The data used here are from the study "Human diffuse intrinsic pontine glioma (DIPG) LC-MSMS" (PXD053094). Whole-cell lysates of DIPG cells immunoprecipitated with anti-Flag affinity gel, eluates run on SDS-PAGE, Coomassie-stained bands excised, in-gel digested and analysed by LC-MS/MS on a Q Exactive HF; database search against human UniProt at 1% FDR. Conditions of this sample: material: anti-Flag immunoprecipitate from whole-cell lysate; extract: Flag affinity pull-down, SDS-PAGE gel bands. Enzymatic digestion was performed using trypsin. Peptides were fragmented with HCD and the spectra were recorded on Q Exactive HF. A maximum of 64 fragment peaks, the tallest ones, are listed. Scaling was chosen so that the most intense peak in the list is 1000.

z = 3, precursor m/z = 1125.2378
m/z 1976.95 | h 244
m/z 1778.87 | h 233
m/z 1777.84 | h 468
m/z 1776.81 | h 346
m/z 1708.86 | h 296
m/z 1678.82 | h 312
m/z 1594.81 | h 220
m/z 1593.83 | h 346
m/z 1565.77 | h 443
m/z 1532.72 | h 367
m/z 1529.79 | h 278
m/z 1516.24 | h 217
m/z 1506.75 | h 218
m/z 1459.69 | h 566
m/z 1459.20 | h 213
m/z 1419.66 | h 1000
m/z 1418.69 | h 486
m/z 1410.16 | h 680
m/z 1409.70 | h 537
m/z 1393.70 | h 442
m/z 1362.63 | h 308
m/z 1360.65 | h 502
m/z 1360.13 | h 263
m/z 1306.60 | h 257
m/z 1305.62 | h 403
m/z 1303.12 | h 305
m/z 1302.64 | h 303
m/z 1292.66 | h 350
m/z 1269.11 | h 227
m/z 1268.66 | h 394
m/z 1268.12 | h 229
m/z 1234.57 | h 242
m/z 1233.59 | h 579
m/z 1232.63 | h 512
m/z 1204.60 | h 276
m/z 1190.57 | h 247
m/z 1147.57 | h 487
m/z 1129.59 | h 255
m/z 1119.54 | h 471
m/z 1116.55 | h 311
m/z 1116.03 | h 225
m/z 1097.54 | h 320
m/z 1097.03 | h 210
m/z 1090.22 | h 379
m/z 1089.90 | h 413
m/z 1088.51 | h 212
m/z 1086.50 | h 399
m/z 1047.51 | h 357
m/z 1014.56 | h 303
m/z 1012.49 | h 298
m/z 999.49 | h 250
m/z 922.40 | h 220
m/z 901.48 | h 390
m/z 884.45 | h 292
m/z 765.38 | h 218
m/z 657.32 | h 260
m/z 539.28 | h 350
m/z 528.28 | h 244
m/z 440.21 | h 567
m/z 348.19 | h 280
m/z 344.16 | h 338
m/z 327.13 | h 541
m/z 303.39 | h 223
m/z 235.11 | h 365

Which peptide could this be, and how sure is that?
{"QSQLVVDWLESIAKDEIGEFSDNIEFYAK": "90%"}

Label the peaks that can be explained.
327.13	b3-NH3
344.16	b3
440.21	b4-NH3
528.28	y4
539.28	b5-NH3
657.32	y5
884.45	y7
999.49	y8
1086.50	y9
1088.51	y19++
1119.54	precursor-NH3+++
1233.59	y10
1302.64	b23++
1360.13	y23++
1362.63	y11
1409.70	y24++
1419.66	y12
1459.20	y25++
1506.75	y26-H2O++
1532.72	y13
1776.81	y15

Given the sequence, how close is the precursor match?
The computed m/z is 1125.2207; the error is therefore +15.2 ppm.

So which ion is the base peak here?
The m/z 1419.66 peak is y12, meaning the last 12 residues (GEFSDNIEFYAK), charge 1+.